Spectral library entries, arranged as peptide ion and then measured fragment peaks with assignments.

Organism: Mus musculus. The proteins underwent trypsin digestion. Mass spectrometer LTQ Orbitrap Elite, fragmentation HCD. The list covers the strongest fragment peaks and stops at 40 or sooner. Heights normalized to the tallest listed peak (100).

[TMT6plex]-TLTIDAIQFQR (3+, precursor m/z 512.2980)
- 120.081 / 17 = imm F
- 136.076 / 10
- 175.119 / 30 = y1
- 178.210 / 14
- 212.103 / 17
- 229.118 / 8 = internal-ID
- 230.170 / 40 = cleaved tag
- 231.113 / 12
- 258.124 / 6
- 269.123 / 9
- 276.134 / 10 = internal-QF
- 286.151 / 18 = y2-NH3
- 301.244 / 10
- 303.177 / 10 = y2
- 303.222 / 6 = a1
- 329.239 / 37
- 331.218 / 29 = b1
- 360.716 / 8
- 363.166 / 8
- 416.308 / 7 = a2
- 444.302 / 52 = b2
- 450.246 / 35 = y3
- 499.341 / 9
- 501.321 / 13
- 509.329 / 12
- 517.355 / 10 = a3
- 527.339 / 90 = b3-H2O
- 543.371 / 6
- 545.350 / 81 = b3
- 560.294 / 10 = y4-H2O
- 561.279 / 20 = y4-NH3
- 578.304 / 62 = y4
- 658.433 / 12 = b4
- 691.390 / 18 = y5
- 738.435 / 24
- 762.428 / 16 = y6
- 771.482 / 7
- 773.461 / 100 = b5
- 844.500 / 25 = b6
- 877.458 / 16 = y7
Estimated probability: 0.99

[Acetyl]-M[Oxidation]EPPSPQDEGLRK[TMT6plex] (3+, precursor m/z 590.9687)
- 157.097 / 34 = internal-PS-CO
- 162.058 / 10 = a1
- 173.056 / 21
- 178.216 / 30
- 181.098 / 17
- 185.092 / 15 = internal-PS
- 190.053 / 100 = b1
- 209.093 / 14 = internal-EP-H2O
- 227.102 / 11 = internal-EP
- 230.171 / 40 = cleaved tag
- 255.098 / 21 = b2-CH4SO
- 282.145 / 13 = internal-PPS
- 341.146 / 12 = internal-PQD
- 351.744 / 24 = y4^2+
- 376.276 / 59 = y1
- 416.266 / 44 = y5^2+
- 473.783 / 9 = y6^2+
- 491.301 / 10
- 515.353 / 9 = y2-NH3
- 537.812 / 11 = y7^2+
- 538.312 / 12 = y7^2+ isotope
- 539.339 / 26
- 577.828 / 10
- 586.336 / 78 = y8^2+
- 586.837 / 82 = y8^2+ isotope
- 610.375 / 18
- 621.347 / 10
- 629.849 / 37 = y9^2+
- 630.353 / 43 = y9^2+ isotope
- 635.345 / 9
- 669.873 / 9
- 678.380 / 53 = y10^2+
- 678.880 / 92
- 685.457 / 11 = y4-NH3
- 726.904 / 10 = y11^2+
- 727.407 / 22
- 831.525 / 9 = y5
- 1171.663 / 11 = y8
- 1199.622 / 13
- 1201.641 / 9
Estimated probability: 0.99

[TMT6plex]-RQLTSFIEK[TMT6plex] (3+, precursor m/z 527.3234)
- 110.071 / 22
- 120.081 / 55 = imm F
- 166.052 / 10
- 178.201 / 9
- 178.221 / 22
- 199.107 / 9
- 230.170 / 70 = cleaved tag
- 248.182 / 11
- 257.668 / 9 = b2^2+
- 263.106 / 25
- 322.188 / 14
- 344.213 / 9
- 350.737 / 10
- 376.276 / 100 = y1
- 379.234 / 10
- 393.234 / 11
- 394.253 / 19
- 399.244 / 10 = b5-H2O^2+
- 408.252 / 15 = b5^2+
- 443.279 / 11
- 467.788 / 31
- 473.329 / 54
- 481.786 / 19 = b6^2+
- 487.309 / 9 = y2-H2O
- 489.359 / 10
- 497.305 / 16 = b2-NH3
- 505.319 / 64 = y2
- 590.349 / 11
- 591.355 / 14
- 610.387 / 9 = b3-NH3
- 618.405 / 31 = y3
- 704.434 / 14
- 711.434 / 9 = b4-NH3
- 711.916 / 14
- 712.419 / 17
- 732.416 / 12
- 765.474 / 10 = y4
- 798.470 / 15 = b5-NH3
- 896.464 / 12
- 934.575 / 14
Estimated probability: 0.99